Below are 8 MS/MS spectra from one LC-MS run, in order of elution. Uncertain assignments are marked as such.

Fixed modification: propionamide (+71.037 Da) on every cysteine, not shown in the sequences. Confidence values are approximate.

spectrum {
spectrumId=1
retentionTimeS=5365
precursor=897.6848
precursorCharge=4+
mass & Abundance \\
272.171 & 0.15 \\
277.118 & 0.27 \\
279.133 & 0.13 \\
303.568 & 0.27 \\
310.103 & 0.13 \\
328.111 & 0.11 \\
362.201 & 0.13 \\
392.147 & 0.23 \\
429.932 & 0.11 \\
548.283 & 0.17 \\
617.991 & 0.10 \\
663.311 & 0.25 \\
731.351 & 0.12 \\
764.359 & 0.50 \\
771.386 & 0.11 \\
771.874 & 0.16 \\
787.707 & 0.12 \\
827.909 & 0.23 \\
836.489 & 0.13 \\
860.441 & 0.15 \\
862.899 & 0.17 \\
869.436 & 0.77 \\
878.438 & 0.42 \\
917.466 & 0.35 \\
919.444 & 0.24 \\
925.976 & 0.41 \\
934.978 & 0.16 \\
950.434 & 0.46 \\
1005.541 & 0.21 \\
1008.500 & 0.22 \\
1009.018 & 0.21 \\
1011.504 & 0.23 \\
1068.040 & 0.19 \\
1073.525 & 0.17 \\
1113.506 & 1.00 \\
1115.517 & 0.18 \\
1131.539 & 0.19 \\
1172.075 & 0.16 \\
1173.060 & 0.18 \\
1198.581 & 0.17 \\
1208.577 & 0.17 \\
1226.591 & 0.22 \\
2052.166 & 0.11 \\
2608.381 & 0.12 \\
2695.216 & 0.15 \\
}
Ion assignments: {"362.201": "y3", "548.283": "y4", "663.311": "y5", "764.359": "y6", "950.434": "y7", "1113.506": "y8", "1226.591": "b11", "771.386": "b14 2+", "827.909": "b15 2+", "878.438": "b16 2+", "934.978": "b17 2+", "1008.500": "b18 2+", "787.707": "b21 3+", "1208.577": "b11-H2O", "869.436": "b16-H2O 2+", "925.976": "b17-H2O 2+", "1172.075": "b21-H2O 2+", "1198.581": "a11", "277.118": "internal FE", "392.147": "internal FED"}
Ranked matches:
  HTVYETGTLSHPFAITIFEDTIYWTDWNTK at M+1: 0.90

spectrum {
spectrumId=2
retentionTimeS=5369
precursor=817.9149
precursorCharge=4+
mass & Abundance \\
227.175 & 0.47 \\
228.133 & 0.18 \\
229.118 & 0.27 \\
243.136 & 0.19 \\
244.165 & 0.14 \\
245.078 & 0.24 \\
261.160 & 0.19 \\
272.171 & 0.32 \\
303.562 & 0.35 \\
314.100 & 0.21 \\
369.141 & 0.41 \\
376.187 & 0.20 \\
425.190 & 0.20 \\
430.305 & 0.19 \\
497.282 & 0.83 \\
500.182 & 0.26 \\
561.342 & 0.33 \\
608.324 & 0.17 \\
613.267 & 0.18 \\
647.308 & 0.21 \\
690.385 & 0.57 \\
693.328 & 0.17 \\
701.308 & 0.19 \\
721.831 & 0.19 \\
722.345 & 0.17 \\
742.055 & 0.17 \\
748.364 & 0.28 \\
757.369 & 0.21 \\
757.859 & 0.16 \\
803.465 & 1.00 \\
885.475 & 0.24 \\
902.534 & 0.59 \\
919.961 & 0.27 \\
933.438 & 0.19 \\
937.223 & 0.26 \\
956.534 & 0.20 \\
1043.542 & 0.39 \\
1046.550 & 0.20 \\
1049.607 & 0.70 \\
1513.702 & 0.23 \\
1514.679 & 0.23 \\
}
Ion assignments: {"430.305": "y4", "561.342": "y5", "690.385": "y6", "803.465": "y7", "902.534": "y8", "1049.607": "y9", "227.175": "b2", "693.328": "b12 2+", "721.831": "b13 2+", "1513.702": "b14", "757.369": "b14 2+", "748.364": "b14-H2O 2+", "229.118": "internal LD", "245.078": "internal DE", "261.160": "internal FL", "376.187": "internal FLD"}
Ranked matches:
  ILALDMEHYNNAGAFLDESLFVIEMGLLK at M+2: 0.75
  ILALDMEHYNN[+0.9840]AGAFLDESLFVIEMGLLK at M+1: 0.05
  ILALDMEHYN[+0.9840]NAGAFLDESLFVIEMGLLK at M+1: 0.05
Either deamidation, or the instrument picked a heavier isotope.

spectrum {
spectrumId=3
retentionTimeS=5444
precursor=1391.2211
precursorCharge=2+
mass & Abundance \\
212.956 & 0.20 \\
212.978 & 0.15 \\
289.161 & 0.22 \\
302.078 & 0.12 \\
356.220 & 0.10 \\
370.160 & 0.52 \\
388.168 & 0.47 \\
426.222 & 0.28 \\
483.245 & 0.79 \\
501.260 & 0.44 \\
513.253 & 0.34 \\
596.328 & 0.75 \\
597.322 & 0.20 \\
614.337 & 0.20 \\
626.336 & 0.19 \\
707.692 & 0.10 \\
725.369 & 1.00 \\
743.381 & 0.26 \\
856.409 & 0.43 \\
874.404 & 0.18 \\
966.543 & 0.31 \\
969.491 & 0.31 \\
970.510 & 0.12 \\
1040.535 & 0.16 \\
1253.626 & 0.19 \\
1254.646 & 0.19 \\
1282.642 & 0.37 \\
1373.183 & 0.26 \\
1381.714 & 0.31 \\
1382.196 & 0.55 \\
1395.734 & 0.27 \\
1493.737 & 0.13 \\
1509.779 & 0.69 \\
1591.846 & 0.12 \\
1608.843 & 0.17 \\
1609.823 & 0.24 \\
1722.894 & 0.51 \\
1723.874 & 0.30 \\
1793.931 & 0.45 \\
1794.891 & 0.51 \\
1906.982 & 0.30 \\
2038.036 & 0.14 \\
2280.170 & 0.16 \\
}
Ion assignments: {"289.161": "y3", "426.222": "y4", "513.253": "y5", "626.336": "y6", "966.543": "y9", "1282.642": "y12", "1395.734": "y13", "1509.779": "y14", "1608.843": "y15", "1722.894": "y16", "1793.931": "y17", "1906.982": "y18", "1254.646": "y23 2+", "1591.846": "y15-NH3", "1253.626": "b12-NH3", "1381.714": "prec-NH3 2+", "356.220": "internal IIE"}
Ranked matches:
  GVDVIIEM[+15.9949]LANVNLSNDLNLLSHGGR at M+2: 0.95

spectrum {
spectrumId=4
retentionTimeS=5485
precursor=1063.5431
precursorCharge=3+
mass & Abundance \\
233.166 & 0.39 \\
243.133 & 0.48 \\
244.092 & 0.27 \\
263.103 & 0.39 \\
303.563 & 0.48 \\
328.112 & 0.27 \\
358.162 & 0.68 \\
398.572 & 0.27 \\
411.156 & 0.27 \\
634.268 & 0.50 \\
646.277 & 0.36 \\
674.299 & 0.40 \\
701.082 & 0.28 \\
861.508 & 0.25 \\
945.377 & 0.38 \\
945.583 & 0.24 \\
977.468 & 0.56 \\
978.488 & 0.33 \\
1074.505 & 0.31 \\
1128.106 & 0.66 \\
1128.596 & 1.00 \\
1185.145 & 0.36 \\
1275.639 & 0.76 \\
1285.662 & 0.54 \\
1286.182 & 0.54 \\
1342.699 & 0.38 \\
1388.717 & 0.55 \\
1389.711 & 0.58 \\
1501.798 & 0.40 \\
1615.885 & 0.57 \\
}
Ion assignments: none made
Ranked matches: no confident match

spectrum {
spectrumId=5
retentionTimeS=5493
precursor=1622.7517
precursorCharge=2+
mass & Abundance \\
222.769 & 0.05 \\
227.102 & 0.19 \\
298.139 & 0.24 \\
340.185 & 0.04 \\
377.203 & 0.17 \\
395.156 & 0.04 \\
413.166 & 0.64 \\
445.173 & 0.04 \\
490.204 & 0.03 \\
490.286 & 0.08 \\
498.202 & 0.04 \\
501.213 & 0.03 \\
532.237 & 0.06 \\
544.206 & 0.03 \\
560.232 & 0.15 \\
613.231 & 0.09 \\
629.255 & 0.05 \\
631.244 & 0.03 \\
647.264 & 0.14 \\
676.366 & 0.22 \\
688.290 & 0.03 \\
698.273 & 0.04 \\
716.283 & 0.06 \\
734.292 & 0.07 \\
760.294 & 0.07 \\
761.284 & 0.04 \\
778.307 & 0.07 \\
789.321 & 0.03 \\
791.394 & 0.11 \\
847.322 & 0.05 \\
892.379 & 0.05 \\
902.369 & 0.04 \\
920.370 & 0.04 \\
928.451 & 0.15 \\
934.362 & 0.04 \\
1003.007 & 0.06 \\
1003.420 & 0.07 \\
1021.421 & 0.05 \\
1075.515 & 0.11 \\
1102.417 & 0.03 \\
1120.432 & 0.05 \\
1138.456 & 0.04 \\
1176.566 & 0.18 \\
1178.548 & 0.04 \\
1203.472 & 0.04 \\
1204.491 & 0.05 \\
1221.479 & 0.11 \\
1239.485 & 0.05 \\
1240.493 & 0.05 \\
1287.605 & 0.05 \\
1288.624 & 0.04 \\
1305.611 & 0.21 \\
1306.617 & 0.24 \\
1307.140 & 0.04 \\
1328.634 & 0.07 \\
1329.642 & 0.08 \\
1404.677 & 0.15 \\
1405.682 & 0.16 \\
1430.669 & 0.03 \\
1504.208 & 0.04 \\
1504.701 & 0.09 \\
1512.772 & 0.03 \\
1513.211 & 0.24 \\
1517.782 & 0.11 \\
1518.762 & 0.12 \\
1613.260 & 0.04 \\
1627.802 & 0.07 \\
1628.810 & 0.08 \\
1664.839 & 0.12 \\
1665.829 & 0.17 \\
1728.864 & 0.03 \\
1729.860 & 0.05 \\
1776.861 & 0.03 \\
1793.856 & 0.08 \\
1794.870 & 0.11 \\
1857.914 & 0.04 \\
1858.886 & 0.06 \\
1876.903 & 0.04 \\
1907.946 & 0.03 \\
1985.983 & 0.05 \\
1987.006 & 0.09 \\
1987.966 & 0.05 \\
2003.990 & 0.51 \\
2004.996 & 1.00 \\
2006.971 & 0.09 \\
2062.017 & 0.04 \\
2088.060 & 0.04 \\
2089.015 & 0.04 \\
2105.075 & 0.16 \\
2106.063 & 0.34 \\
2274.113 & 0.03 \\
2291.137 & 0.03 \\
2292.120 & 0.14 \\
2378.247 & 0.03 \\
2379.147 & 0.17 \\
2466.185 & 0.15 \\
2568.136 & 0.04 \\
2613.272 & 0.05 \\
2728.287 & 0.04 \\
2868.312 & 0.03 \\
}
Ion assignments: {"377.203": "y3", "490.286": "y4", "676.366": "y5", "791.394": "y6", "928.451": "y7", "1075.515": "y8", "1176.566": "y9", "1305.611": "y10", "1404.677": "y11", "1517.782": "y12", "1664.839": "y13", "1793.856": "y14", "2003.990": "y16", "2105.075": "y17", "2291.137": "y18", "1306.617": "y21 2+", "445.173": "b4", "631.244": "b6", "778.307": "b7", "1138.456": "b10", "1239.485": "b11", "1287.605": "y10-H2O", "1776.861": "y14-NH3", "1985.983": "y16-H2O", "1987.006": "y16-NH3", "2088.060": "y17-NH3", "2274.113": "y18-NH3", "1504.208": "y25-NH3 2+", "498.202": "b5-H2O", "613.231": "b6-H2O", "760.294": "b7-H2O", "847.322": "b8-H2O", "934.362": "b9-H2O", "1120.432": "b10-H2O", "1221.479": "b11-H2O", "1613.260": "prec-NH3 2+", "298.139": "internal PEA", "340.185": "internal PLE", "413.166": "internal PEAD", "501.213": "internal TFHD", "560.232": "internal PEADF", "647.264": "internal PEADFS", "1240.493": "b11 M+1", "1405.682": "y11 M+1", "1504.701": "y25-NH3 2+ M+1", "1665.829": "y13 M+1", "1794.870": "y14 M+1", "2004.996": "y16 M+1", "2106.063": "y17 M+1"}
Ranked matches:
  SMPEADFSSWTPLEFLVETFHDWITEK at M+2: 0.99

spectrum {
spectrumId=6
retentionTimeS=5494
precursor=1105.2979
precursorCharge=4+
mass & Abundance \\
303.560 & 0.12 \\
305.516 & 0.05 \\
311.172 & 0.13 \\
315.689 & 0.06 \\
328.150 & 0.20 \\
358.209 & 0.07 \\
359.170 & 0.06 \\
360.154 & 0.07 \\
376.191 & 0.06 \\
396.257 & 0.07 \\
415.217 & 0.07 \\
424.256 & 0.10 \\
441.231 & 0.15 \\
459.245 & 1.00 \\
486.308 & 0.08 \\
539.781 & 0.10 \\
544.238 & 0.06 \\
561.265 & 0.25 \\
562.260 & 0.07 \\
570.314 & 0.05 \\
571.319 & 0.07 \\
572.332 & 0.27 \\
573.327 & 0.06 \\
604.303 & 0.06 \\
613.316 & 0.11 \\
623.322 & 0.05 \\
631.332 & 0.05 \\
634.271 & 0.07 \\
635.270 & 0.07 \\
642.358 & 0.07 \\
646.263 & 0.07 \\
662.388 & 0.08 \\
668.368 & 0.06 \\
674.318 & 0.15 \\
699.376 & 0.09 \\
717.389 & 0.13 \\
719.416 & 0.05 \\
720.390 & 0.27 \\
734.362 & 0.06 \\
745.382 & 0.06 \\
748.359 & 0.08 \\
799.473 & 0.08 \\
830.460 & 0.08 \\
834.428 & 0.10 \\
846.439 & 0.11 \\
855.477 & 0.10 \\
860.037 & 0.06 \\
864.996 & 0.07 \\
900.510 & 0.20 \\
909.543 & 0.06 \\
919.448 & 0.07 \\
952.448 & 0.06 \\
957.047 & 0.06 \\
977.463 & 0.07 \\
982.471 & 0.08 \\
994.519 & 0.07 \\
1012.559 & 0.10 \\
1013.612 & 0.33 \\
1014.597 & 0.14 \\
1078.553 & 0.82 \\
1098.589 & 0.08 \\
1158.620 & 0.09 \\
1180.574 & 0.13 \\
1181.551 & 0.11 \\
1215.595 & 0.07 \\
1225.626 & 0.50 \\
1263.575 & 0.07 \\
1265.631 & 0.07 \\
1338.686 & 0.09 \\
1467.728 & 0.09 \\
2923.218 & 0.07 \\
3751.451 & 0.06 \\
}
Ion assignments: {"720.390": "y6", "834.428": "y7", "1078.553": "y9", "539.781": "y9 2+", "1225.626": "y10", "613.316": "y10 2+", "1338.686": "y11", "1467.728": "y12", "376.191": "b3", "561.265": "b5", "745.382": "b7", "846.439": "b8", "1180.574": "b11", "459.245": "y4-NH3", "604.303": "y10-H2O 2+", "544.238": "b5-NH3", "717.389": "a7", "358.209": "internal IFP", "359.170": "internal PFN", "360.154": "internal PFD", "748.359": "internal PSWTLY"}
Ranked matches:
  DLFNAIATGNYPSWTLYIQVM[+15.9949]TFSEAEIFPFNPFDLTK at M+1: 0.70
  DLFNAIATGNYPSW[+15.9949]TLYIQVMTFSEAEIFPFNPFDLTK at M+1: 0.10
  something else: 0.20
The peaks do not settle the modification site.

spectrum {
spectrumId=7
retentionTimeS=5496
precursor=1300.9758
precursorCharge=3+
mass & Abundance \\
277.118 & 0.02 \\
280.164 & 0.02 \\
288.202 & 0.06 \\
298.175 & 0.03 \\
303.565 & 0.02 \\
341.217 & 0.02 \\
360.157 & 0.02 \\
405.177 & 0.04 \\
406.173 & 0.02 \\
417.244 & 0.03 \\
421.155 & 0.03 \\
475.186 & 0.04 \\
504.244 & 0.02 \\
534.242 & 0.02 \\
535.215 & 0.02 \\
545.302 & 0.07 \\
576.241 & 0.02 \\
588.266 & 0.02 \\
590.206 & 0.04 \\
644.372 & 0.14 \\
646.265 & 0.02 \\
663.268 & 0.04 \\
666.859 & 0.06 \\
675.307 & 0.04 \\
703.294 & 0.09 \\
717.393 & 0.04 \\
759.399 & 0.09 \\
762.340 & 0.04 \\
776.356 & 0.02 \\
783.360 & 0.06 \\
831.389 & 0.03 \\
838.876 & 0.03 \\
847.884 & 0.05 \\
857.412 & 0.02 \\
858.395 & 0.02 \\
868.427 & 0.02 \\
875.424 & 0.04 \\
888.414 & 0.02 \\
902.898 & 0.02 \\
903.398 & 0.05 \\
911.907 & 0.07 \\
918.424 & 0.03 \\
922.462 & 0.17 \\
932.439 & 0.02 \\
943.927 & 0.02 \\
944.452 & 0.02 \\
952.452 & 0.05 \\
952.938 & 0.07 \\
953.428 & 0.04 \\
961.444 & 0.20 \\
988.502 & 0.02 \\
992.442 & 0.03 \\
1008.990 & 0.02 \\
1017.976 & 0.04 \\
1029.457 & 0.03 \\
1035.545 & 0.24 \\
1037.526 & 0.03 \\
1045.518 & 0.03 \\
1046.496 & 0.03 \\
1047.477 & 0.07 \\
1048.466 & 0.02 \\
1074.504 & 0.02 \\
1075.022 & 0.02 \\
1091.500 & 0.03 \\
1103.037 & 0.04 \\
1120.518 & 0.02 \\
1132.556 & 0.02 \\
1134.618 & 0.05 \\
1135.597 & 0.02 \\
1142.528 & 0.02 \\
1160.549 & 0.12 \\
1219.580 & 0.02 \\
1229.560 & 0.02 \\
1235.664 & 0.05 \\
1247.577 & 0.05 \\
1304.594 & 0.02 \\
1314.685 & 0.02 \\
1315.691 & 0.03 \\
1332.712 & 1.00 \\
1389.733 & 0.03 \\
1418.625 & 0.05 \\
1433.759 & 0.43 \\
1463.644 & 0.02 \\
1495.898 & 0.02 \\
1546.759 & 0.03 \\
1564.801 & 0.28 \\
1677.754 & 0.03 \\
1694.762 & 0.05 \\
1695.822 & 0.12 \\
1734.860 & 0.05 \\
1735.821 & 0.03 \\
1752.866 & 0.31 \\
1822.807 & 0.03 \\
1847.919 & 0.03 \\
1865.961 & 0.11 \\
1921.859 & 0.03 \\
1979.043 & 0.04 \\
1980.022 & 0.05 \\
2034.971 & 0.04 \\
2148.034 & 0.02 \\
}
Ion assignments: {"288.202": "y2", "417.244": "y3", "545.302": "y4", "644.372": "y5", "759.399": "y6", "922.462": "y7", "1035.545": "y8", "1134.618": "y9", "1235.664": "y10", "1332.712": "y11", "666.859": "y11 2+", "1433.759": "y12", "717.393": "y12 2+", "1564.801": "y13", "1695.822": "y14", "1752.866": "y15", "1865.961": "y16", "1979.043": "y17", "360.157": "b3", "475.186": "b4", "590.206": "b5", "703.294": "b6", "831.389": "b7", "918.424": "b8", "1047.477": "b9", "1160.549": "b10", "1247.577": "b11", "1304.594": "b12", "1418.625": "b13", "783.360": "b14 2+", "1694.762": "b15", "847.884": "b15 2+", "1822.807": "b16", "911.907": "b16 2+", "1921.859": "b17", "961.444": "b17 2+", "2034.971": "b18", "1017.976": "b18 2+", "2148.034": "b19", "1103.037": "b20 2+", "1314.685": "y11-H2O", "1315.691": "y11-NH3", "1734.860": "y15-H2O", "1735.821": "y15-NH3", "868.427": "y15-NH3 2+", "1847.919": "y16-H2O", "1029.457": "b9-H2O", "1142.528": "b10-H2O", "1229.560": "b11-H2O", "1677.754": "b15-NH3", "838.876": "b15-H2O 2+", "902.898": "b16-H2O 2+", "903.398": "b16-NH3 2+", "952.452": "b17-H2O 2+", "952.938": "b17-NH3 2+", "1008.990": "b18-H2O 2+", "1132.556": "a10", "1219.580": "a11", "277.118": "internal FE", "280.164": "internal PTV-H2O", "298.175": "internal PTV", "341.217": "internal QVI", "405.177": "internal FEQ", "406.173": "internal SGNF", "421.155": "internal GMMT", "504.244": "internal FEQV"}
Ranked matches:
  DLMDDLKSELSGNFEQVILGMMTPTVLYDVQELR at M+1: 0.99

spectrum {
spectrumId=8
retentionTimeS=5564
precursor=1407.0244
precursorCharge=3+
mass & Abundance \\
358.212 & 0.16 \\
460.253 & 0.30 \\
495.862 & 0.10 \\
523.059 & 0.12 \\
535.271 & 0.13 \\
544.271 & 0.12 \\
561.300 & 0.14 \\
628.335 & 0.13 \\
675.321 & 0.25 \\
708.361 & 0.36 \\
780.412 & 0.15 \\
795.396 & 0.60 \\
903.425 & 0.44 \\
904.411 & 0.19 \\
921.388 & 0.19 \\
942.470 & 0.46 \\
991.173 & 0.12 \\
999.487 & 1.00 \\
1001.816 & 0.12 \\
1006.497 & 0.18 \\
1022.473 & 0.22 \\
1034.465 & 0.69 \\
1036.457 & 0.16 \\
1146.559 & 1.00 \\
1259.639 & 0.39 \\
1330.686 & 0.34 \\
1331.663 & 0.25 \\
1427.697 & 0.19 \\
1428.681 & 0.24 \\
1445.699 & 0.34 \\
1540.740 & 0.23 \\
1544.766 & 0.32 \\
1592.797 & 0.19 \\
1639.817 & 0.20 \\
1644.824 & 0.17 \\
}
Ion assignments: {"460.253": "y4", "561.300": "y5", "708.361": "y6", "795.396": "y7", "942.470": "y8", "999.487": "y9", "1146.559": "y10", "1259.639": "y11", "1330.686": "y12", "1445.699": "y13", "1544.766": "y14", "903.425": "b8", "1034.465": "b9", "544.271": "y5-NH3", "1427.697": "y13-H2O", "1428.681": "y13-NH3", "358.212": "internal IPF"}
Ranked matches:
  MDIPFLGEMPPEPMLIDELYELVVDAIFGFSFTGEVR at M+2: 0.90

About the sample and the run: Species: Bos taurus. The study asks why Holstein dairy cows with high milk urea concentrations have lower renal clearance of urea, uric acid and creatinine. It compares renal clearance and the kidney cortex and medulla proteome of 9 high-milk-urea cows with 9 low-milk-urea cows kept on the same diet. Conditions of this sample: strain: German Holstein; material: kidney cortex and medulla; medium: total mixed ration, 15% crude protein. Enzyme: trypsin. Spectrometer: Q Exactive HF.